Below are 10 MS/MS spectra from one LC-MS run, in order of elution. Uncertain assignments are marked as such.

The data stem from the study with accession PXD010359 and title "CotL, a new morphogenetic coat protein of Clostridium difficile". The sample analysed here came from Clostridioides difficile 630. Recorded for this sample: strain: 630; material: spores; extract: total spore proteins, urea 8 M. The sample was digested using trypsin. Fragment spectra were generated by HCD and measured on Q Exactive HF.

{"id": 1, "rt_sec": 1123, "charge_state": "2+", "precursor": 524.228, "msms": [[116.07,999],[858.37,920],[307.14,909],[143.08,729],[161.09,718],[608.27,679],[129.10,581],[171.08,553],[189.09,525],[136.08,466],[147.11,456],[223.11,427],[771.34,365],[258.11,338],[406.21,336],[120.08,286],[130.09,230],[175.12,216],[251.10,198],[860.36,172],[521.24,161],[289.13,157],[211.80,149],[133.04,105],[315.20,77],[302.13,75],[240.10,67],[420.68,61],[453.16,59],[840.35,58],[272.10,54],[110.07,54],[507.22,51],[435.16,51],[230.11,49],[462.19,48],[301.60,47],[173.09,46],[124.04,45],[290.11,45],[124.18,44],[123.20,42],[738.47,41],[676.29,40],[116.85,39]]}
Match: STSYSDVC(cam)K via the M+1 peak
Estimated probability: 99%
Theoretical neutral mass: 1045.4386 Da
Explained intensity: 72%
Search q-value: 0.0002
Precursor neutral mass: 1046.441 Da (M+1 peak)
Ions assigned: {"y(1)-H2O": 129.10, "y(1)-NH3": 130.09, "C(cam) immonium": 133.04, "Y immonium": 136.08, "y(1)": 147.11, "a(2)": 161.09, "b(2)-H2O": 171.08, "b(2)": 189.09, "SY-CO internal": 223.11, "SY internal": 251.10, "b(3)-H2O": 258.11, "y(2)-H2O": 289.13, "y(2)-NH3": 290.11, "SDV internal": 302.13, "y(2)": 307.14, "y(3)": 406.21, "y(7)-H2O++": 420.68, "SYSD internal": 453.16, "y(4)": 521.24, "y(5)": 608.27, "y(6)": 771.34, "y(7)-H2O": 840.35, "y(7)": 858.37}

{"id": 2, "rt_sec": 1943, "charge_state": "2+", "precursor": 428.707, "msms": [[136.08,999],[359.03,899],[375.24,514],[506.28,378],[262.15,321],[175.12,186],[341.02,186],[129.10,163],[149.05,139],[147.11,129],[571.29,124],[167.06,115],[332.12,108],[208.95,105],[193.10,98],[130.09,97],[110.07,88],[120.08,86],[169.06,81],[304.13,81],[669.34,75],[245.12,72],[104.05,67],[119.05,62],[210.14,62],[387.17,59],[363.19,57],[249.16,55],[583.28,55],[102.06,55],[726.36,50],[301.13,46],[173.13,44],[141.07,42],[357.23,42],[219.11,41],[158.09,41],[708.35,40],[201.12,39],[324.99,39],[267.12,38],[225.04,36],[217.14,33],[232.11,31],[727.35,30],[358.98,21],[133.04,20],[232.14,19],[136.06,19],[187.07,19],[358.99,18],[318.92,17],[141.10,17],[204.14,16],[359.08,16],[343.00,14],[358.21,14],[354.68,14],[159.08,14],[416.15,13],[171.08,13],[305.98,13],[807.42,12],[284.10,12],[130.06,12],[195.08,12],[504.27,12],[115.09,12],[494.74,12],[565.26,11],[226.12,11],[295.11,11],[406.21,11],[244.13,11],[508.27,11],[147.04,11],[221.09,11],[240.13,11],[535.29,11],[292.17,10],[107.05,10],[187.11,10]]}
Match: EGYMLSR via the M+1 peak
Estimated probability: 99%
Theoretical neutral mass: 854.3956 Da
Explained intensity: 50%
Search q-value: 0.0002
Precursor neutral mass: 855.399 Da (M+1 peak)
Ions assigned: {"a(1)": 102.06, "M immonium": 104.05, "Y immonium": 136.08, "y(1)-NH3": 158.09, "a(2)": 159.08, "b(2)-H2O": 169.06, "LS-CO internal": 173.13, "y(1)": 175.12, "b(2)": 187.07, "GY-CO internal": 193.10, "LS internal": 201.12, "GY internal": 221.09, "y(2)-NH3": 245.12, "y(2)": 262.15, "YM-CO internal": 267.12, "YM internal": 295.11, "b(3)-H2O": 332.12, "y(6)-H2O++": 354.68, "y(3)-H2O": 357.23, "y(3)-NH3": 358.21, "y(3)": 375.24, "y(4)": 506.28, "y(5)": 669.34, "y(6)-H2O": 708.35, "y(6)": 726.36}

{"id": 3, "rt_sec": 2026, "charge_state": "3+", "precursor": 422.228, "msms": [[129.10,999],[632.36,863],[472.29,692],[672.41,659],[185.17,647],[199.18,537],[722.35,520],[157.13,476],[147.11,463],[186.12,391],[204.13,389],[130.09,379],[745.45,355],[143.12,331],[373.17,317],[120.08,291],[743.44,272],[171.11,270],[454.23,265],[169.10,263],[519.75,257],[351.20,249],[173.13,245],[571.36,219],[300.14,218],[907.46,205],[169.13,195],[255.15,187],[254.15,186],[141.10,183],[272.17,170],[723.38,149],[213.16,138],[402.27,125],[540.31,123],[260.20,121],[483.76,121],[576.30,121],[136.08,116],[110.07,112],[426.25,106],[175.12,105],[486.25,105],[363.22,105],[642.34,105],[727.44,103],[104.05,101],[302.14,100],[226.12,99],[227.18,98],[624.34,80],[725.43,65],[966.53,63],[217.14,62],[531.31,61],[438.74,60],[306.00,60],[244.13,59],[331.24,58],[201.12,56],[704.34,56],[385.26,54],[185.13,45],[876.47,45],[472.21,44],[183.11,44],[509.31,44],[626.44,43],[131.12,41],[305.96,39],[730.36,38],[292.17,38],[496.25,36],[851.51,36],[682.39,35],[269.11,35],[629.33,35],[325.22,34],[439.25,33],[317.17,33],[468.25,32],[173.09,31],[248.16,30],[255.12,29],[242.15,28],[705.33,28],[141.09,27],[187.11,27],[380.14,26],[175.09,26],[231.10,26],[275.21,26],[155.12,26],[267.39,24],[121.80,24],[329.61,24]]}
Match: ILMK(cam)GNEAFGK
Estimated probability: 75%
Precursor neutral mass: 1263.662 Da
Ions assigned: {"M immonium": 104.05, "F immonium": 120.08, "y(1)-H2O": 129.10, "y(1)-NH3": 130.09, "y(1)": 147.11, "y(2)-H2O": 186.12, "y(2)-NH3": 187.11, "a(2)": 199.18, "y(2)": 204.13, "b(2)": 227.18, "b(4)++": 272.17, "b(5)-NH3++": 292.17, "y(3)": 351.20, "y(8)++": 454.23, "y(9)++": 519.75, "y(10)++": 576.30, "y(7)-H2O": 704.34, "y(7)-NH3": 705.33, "y(7)": 722.35, "y(8)": 907.46}

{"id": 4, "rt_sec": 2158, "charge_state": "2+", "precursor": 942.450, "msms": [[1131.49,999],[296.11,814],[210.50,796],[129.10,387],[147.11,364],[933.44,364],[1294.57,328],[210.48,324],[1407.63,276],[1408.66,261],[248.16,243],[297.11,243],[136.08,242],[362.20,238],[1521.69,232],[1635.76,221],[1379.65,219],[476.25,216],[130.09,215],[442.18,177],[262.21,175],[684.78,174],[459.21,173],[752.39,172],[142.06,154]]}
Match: RLMC(cam)NQNVDYINNTK via the M+1 peak
Estimated probability: 99%
Theoretical neutral mass: 1881.8826 Da
Explained intensity: 61%
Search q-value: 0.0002
Precursor neutral mass: 1882.885 Da (M+1 peak)
Ions assigned: {"y(1)-H2O": 129.10, "y(1)-NH3": 130.09, "Y immonium": 136.08, "y(1)": 147.11, "y(2)": 248.16, "y(3)": 362.20, "b(7)++": 459.21, "y(4)": 476.25, "y(6)": 752.39, "parent-NH3++": 933.44, "b(9)": 1131.49, "b(10)": 1294.57, "a(11)": 1379.65, "b(11)": 1407.63, "b(12)": 1521.69, "b(13)": 1635.76}

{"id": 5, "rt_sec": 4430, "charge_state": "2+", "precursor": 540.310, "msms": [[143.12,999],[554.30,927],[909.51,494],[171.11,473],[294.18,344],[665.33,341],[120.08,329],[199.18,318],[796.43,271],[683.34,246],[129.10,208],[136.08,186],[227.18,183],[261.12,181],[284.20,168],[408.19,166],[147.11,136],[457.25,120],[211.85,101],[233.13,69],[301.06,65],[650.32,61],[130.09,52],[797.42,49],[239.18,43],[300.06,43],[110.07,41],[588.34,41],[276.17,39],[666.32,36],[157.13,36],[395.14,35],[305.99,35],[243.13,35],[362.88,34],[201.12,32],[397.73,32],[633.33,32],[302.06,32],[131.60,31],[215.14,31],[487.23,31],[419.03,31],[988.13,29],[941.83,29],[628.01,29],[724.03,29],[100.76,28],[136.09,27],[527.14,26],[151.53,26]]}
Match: AVLLEPYFK
Estimated probability: 99%
Theoretical neutral mass: 1078.6063 Da
Explained intensity: 86%
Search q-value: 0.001
Precursor neutral mass: 1078.605 Da
Peptide ends: one end was not made by the enzyme
Ions assigned: {"F immonium": 120.08, "y(1)-H2O": 129.10, "y(1)-NH3": 130.09, "Y immonium": 136.08, "a(2)": 143.12, "y(1)": 147.11, "b(2)": 171.11, "LL-CO internal": 199.18, "LE-CO internal": 215.14, "LL internal": 227.18, "PY-CO internal": 233.13, "LE internal": 243.13, "PY internal": 261.12, "y(2)-H2O": 276.17, "b(3)": 284.20, "y(2)": 294.18, "PYF internal": 408.19, "y(3)": 457.25, "y(4)": 554.30, "y(5)-H2O": 665.33, "y(5)-NH3": 666.32, "y(5)": 683.34, "y(6)": 796.43, "y(7)": 909.51}

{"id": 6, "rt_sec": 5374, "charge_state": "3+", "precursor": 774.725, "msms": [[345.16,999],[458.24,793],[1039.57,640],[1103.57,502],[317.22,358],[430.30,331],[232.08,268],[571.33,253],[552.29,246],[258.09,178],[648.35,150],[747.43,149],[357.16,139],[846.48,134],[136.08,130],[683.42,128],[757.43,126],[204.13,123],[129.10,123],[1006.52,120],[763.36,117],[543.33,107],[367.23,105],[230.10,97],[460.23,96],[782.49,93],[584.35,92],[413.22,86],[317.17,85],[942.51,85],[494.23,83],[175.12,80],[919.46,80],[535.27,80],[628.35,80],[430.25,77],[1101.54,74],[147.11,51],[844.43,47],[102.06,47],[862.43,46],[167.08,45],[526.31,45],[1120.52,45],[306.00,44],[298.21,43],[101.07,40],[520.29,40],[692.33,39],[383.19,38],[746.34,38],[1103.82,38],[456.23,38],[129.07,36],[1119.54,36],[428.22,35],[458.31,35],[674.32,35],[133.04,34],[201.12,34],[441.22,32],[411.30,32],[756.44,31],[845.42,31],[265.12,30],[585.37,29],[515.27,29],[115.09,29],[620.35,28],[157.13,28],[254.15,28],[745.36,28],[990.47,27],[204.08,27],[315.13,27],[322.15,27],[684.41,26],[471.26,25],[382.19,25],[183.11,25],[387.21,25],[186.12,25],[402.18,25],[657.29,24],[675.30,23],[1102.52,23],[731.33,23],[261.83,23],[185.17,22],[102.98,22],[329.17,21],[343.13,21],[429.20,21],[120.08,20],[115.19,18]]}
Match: QEGITYAVGAEVPC(cam)VVLNVM(ox)R via the M+1 peak
Estimated probability: 99%
Theoretical neutral mass: 2320.1555 Da
Explained intensity: 40%
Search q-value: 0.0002
Precursor neutral mass: 2321.153 Da (M+1 peak)
Ions assigned: {"a(1)": 101.07, "E immonium": 102.06, "C(cam) immonium": 133.04, "Y immonium": 136.08, "y(1)": 175.12, "b(3)": 315.13, "y(2)": 322.15, "VPC(cam) internal": 357.16, "b(4)": 428.22, "VPC(cam)V internal": 456.23, "y(4)-CH4SO": 471.26, "y(9)-CH4SO++": 520.29, "y(4)": 535.27, "y(9)++": 552.29, "y(5)-CH4SO": 584.35, "y(5)": 648.35, "b(6)-H2O": 674.32, "b(6)-NH3": 675.30, "y(6)-CH4SO": 683.42, "b(6)": 692.33, "b(7)-H2O": 745.36, "b(7)-NH3": 746.34, "y(6)": 747.43, "b(7)": 763.36, "y(7)-CH4SO": 782.49, "b(8)-H2O": 844.43, "b(8)-NH3": 845.42, "y(7)": 846.48, "b(8)": 862.43, "b(9)": 919.46, "y(8)-CH4SO": 942.51, "b(10)": 990.47, "y(8)": 1006.52, "y(9)-CH4SO": 1039.57, "b(11)-H2O": 1101.54, "b(11)-NH3": 1102.52, "y(9)": 1103.57, "b(11)": 1119.54}

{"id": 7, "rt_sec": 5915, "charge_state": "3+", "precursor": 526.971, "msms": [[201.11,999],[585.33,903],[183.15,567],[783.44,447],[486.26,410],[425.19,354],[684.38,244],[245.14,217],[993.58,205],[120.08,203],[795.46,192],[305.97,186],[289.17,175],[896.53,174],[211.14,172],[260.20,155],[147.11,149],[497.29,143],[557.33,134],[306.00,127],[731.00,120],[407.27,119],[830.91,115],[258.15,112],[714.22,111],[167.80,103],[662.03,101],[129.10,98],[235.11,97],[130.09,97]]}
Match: KEDIVPLVNYFLK via the M+1 peak
Estimated probability: 99%
Theoretical neutral mass: 1576.8865 Da
Explained intensity: 67%
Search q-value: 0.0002
Precursor neutral mass: 1577.891 Da (M+1 peak)
Ions assigned: {"F immonium": 120.08, "y(1)-H2O": 129.10, "y(1)-NH3": 130.09, "y(1)": 147.11, "PL-CO internal": 183.15, "PL internal": 211.14, "b(2)": 258.15, "y(2)": 260.20, "y(3)": 407.27, "NYF internal": 425.19, "b(4)": 486.26, "y(8)++": 497.29, "a(5)": 557.33, "b(5)": 585.33, "y(5)": 684.38, "y(6)": 783.44, "b(7)": 795.46, "y(7)": 896.53, "y(8)": 993.58}

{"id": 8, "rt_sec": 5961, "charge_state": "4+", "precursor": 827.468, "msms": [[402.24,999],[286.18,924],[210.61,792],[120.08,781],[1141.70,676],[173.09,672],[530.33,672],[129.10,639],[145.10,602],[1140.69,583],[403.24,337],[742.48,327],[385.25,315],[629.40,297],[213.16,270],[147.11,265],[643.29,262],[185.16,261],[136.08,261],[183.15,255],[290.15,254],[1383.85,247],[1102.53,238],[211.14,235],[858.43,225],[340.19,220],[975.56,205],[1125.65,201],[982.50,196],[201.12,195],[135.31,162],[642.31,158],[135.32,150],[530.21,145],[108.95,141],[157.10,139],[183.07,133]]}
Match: TAIVLVDGKEVETPIEEVEIGDILLVKPGTK via the M+2 peak
Estimated probability: 90%
Theoretical neutral mass: 3303.8429 Da
Explained intensity: 59%
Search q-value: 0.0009
Precursor neutral mass: 3305.843 Da (M+2 peak)
Ions assigned: {"y(1)-H2O": 129.10, "a(2)": 145.10, "y(1)": 147.11, "b(2)": 173.09, "PI-CO internal": 183.15, "IV-CO internal": 185.16, "PI internal": 211.14, "IV internal": 213.16, "b(3)": 286.18, "PIE internal": 340.19, "b(4)": 385.25, "y(4)": 402.24, "y(5)": 530.33, "y(6)": 629.40, "y(7)": 742.48, "y(18)++": 975.56, "b(11)": 1125.65, "y(11)": 1140.69}

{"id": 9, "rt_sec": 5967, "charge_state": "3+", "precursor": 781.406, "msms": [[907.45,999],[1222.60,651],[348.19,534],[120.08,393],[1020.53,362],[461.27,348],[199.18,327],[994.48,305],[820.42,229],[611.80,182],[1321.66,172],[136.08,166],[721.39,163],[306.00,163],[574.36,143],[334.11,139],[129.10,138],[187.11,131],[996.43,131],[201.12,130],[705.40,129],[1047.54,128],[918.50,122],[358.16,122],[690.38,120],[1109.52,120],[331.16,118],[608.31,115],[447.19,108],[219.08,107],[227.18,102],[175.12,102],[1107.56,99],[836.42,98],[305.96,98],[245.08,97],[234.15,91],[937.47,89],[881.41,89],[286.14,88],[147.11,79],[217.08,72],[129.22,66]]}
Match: LIDEHIDTGIDVLSDMILNSK via the M+1 peak
Estimated probability: 99%
Theoretical neutral mass: 2340.1883 Da
Explained intensity: 75%
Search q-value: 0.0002
Precursor neutral mass: 2341.196 Da (M+1 peak)
Ions assigned: {"y(1)-H2O": 129.10, "y(1)": 147.11, "a(2)": 199.18, "LS internal": 201.12, "b(2)": 227.18, "y(2)": 234.15, "DE internal": 245.08, "GID internal": 286.14, "y(3)-NH3": 331.16, "SDM internal": 334.11, "y(3)": 348.19, "IDE internal": 358.16, "LSDM internal": 447.19, "y(4)": 461.27, "y(5)": 574.36, "b(5)": 608.31, "b(11)++": 611.80, "y(6)": 705.40, "b(6)": 721.39, "y(7)": 820.42, "b(7)": 836.42, "y(8)": 907.45, "b(8)": 937.47, "b(9)": 994.48, "y(9)": 1020.53, "b(10)": 1107.56, "b(11)": 1222.60, "b(12)": 1321.66}

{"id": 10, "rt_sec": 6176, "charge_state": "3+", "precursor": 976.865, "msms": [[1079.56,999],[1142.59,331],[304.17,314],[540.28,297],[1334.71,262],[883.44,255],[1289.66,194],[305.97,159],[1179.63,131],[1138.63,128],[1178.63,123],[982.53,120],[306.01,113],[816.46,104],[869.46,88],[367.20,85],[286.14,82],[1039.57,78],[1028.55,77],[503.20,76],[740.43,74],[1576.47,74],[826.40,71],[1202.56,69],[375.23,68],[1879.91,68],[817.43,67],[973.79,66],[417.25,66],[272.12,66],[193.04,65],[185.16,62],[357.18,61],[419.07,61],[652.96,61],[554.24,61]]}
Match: LVGEVLEELGVLGDAVGVVPVGC(cam)SVLGYK via the M+1 peak
Estimated probability: 90%
Theoretical neutral mass: 2926.5725 Da
Explained intensity: 57%
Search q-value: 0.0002
Precursor neutral mass: 2927.573 Da (M+1 peak)
Ions assigned: {"a(2)": 185.16, "VGE internal": 286.14, "LGDA internal": 357.18, "y(3)": 367.20, "y(10)++": 540.28, "b(7)": 740.43, "y(7)": 826.40, "b(8)": 869.46, "y(8)": 883.44, "b(9)": 982.53, "b(10)": 1039.57, "y(10)": 1079.56, "b(11)": 1138.63, "y(11)": 1178.63, "y(11) iso1": 1179.63, "y(13)": 1334.71}